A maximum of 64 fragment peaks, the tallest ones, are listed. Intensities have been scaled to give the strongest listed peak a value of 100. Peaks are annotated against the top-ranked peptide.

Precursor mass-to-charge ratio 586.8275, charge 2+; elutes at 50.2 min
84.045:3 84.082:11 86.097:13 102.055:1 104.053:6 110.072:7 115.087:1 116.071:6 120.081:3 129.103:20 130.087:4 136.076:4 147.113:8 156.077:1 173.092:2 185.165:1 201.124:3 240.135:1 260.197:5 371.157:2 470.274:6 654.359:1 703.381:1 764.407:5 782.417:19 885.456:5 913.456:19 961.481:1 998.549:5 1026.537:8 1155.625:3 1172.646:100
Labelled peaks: 84.045 = E-H2O immonium; 84.082 = K-NH3 immonium; 86.097 = L/I immonium; 102.055 = E immonium; 104.053 = M immonium; 129.103 = y1-H2O; 130.087 = y1-NH3; 147.113 = y1; 260.197 = y2; 470.274 = b4; 654.359 = b6; 703.381 = y6; 764.407 = b7-H2O; 782.417 = b7; 885.456 = y8-H2O; 913.456 = b8; 998.549 = a9; 1026.537 = b9; 1172.646 = precursor
Ranking:
- RLAEPSQMLK, 99%
Molecular formula: C50H89N15O15S | Share of listed intensity explained: 87% | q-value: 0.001 | Protein match: Catenin beta-1 (CTNNB1, P35222) | Protein's organism: Homo sapiens | Neutral mass: 1171.640 Da

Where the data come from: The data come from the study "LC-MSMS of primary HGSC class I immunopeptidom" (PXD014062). Species: Homo sapiens. The sample: material: ovarian tumor tissue; clinical group: high-grade serous ovarian carcinoma; extract: MHC class I immunoprecipitated peptides (W6/32). The peptides were analyzed without enzymatic digestion. MS instrument: Q Exactive HF.